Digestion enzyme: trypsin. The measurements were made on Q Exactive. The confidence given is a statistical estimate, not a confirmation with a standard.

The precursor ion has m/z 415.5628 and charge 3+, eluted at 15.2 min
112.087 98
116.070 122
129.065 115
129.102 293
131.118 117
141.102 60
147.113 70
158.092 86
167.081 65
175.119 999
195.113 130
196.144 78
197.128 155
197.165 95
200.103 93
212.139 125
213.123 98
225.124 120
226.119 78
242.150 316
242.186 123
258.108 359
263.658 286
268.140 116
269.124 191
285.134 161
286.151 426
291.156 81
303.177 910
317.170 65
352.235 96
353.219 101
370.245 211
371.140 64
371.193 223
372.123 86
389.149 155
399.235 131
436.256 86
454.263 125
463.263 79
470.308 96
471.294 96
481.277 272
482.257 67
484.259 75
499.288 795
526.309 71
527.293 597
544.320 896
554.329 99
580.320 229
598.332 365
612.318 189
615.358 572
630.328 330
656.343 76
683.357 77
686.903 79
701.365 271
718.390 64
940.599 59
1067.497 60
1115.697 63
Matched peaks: {"175.119": "y1 +R", "303.177": "y2 +Q", "544.320": "y4 +QI", "615.358": "y5 +A", "242.186": "b2 +KL", "370.245": "b3 +Q", "499.288": "b4 +E", "630.328": "b5 +M", "701.365": "b6 +A", "158.092": "y1-NH3", "286.151": "y2-NH3", "399.235": "y3-NH3", "526.309": "y4-H2O", "527.293": "y4-NH3", "598.332": "y5-NH3", "352.235": "b3-H2O", "353.219": "b3-NH3", "481.277": "b4-H2O", "482.257": "b4-NH3", "612.318": "b5-H2O", "683.357": "b6-H2O", "471.294": "a4", "200.103": "internal AQ", "242.150": "internal LQ", "258.108": "internal QE", "371.140": "internal QEM-H2O", "371.193": "internal LQE", "389.149": "internal QEM", "112.087": "imm(R-NH3)"}
ID: KLQEMAQIQR
Estimated confidence: very high, 99%
Formula: C52H93N17O16S
Theoretical neutral mass: 1243.6707 Da
Precursor mass error: -3.3 ppm
Explained intensity: 70%
Backbone bonds with an ion: 7 of 9
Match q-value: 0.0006
Residues whose order the peaks leave open: K1-L2, Q7-I8